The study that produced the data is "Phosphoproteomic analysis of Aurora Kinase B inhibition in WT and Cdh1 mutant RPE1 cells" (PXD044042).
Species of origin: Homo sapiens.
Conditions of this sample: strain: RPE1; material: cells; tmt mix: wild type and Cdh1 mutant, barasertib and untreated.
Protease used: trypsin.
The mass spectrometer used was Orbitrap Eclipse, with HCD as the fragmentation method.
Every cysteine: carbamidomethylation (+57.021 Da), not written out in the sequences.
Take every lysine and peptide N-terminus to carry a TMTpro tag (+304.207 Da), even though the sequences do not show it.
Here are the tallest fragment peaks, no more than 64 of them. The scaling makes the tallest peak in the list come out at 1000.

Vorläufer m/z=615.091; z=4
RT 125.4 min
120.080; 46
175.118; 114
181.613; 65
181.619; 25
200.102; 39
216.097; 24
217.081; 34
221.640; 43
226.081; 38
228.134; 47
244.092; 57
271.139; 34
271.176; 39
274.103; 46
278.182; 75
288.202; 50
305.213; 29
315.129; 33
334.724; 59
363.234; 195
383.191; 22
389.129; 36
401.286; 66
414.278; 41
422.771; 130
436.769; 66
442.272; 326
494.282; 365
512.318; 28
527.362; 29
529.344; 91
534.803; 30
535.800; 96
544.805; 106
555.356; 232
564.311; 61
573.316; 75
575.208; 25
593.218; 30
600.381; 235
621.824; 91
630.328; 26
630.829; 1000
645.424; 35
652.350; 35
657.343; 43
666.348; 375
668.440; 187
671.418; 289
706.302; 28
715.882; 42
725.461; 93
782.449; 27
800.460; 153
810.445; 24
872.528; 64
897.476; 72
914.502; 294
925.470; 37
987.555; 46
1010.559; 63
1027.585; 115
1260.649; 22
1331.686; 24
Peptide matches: {"HILGFDTGDAVLNEAAQILR": "confident, 99%"}
Modifications: only the fixed ones; Monoisotopic mass: 2456.3348 Da; Matched intensity: 92%; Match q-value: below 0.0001; Source protein: RNA transcription, translation and transport factor protein (RTRAF, Q9Y224); Species: Homo sapiens; Residues whose order the peaks leave open: none
Fragment annotation:
  630.829 b9 2+
  666.348 b10 2+
  494.282 b6 2+
  442.272 b1
  914.502 y8
  671.418 y6
  600.381 y5
  555.356 b2
  363.234 b4 2+
  668.440 b3
  800.460 y7
  1027.585 y9
  175.118 y1
  544.805 b7 2+
  535.800 b7-H2O 2+
  725.461 b4
  621.824 b9-H2O 2+
  529.344 y4
  278.182 b2 2+
  573.316 b8 2+
  897.476 y8-NH3
  436.769 b5 2+
  401.286 y3
  872.528 b5
  1010.559 y9-NH3
  564.311 b8-H2O 2+
  334.724 b3 2+
  244.092 int(NE)
  288.202 y2
  228.134 int(LN)
  987.555 b6
  120.080 immonium F
  274.103 int(DTG)
  657.343 b10-H2O 2+
  221.640 b1 2+
  715.882 b11 2+
  414.278 a1
  200.102 int(AQ)
  271.176 y2-NH3
  226.081 int(NE-H2O)
  389.129 int(DTGD)
  217.081 int(DT)
  271.139 int(AAQ)
  315.129 int(NEA)
  527.362 a2
  305.213 tag ion
  512.318 y4-NH3
  782.449 y7-H2O
  1331.686 b10
  216.097 int(NE-CO)
  1260.649 b9